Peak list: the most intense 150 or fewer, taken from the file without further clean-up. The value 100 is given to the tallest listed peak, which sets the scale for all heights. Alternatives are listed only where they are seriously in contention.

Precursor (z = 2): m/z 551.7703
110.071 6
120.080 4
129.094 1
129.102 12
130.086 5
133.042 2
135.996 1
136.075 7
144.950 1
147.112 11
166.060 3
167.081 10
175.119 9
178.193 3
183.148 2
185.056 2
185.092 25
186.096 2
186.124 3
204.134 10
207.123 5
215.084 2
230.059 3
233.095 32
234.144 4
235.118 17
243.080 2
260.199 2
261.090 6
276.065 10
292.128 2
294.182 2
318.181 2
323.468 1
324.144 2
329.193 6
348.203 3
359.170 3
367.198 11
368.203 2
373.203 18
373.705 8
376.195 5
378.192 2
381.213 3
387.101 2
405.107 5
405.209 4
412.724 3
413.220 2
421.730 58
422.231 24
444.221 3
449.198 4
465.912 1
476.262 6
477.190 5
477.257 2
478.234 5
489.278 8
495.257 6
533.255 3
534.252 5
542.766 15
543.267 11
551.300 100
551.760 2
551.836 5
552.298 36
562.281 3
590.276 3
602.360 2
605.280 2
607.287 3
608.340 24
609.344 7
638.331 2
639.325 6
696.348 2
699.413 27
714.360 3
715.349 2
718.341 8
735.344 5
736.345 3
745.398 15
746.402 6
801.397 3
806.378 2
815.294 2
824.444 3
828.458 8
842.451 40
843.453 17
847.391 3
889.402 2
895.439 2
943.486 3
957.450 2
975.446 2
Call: EMPHLQYGK (99%)
Precursor mass error: -1.5 ppm | Cleavages seen: 7 of 8 | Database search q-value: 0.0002
Marked peaks: 421.730 = y7++ | 842.451 = y7 | 233.095 = a2 | 608.340 = y5 | 422.231 = y7++ isotope | 373.203 = y6++ | 235.118 = internal PH | 843.453 = y7 isotope | 745.398 = y6 | 542.766 = prec-H2O++ | 129.102 = y1-H2O | 367.198 = y3 | 543.267 = prec-H2O++ isotope | 147.112 = y1 | 204.134 = y2 | 718.341 = b6-H2O | 373.705 = y6++ isotope | 136.075 = imm. Y | 609.344 = y5 isotope | 495.257 = y4 | 639.325 = internal PHLQY | 261.090 = b2 | 110.071 = imm. H | 476.262 = internal PHLQ | 746.402 = y6 isotope | 478.234 = y4-NH3 | 130.086 = y1-NH3 | 477.190 = b4-H2O | 207.123 = internal PH-CO | 186.124 = y2-H2O | 348.203 = internal PHL | 590.276 = b5-H2O | 413.220 = y7-NH3++ | 696.348 = internal PHLQYG | 243.080 = b2-H2O | 368.203 = y3 isotope | 292.128 = internal QY
Likely also present: IFRDGEEAGAYDGPR [z=3] - 175.119 = y1 | 329.193 = y3 | 444.221 = y4 | 607.287 = y5 | 735.344 = y7 | 806.378 = y8 | 847.391 = b7 | 975.446 = b9

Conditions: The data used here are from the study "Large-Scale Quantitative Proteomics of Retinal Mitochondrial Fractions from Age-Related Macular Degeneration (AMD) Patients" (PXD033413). Origin (species): Homo sapiens. Recorded for this sample: material: retinal pigment epithelium, organelle-enriched fraction; clinical group: no AMD (Minnesota Grading System stage 1). Proteins were subjected to digestion with trypsin. The mass spectrometer used for acquisition was Orbitrap Fusion Lumos.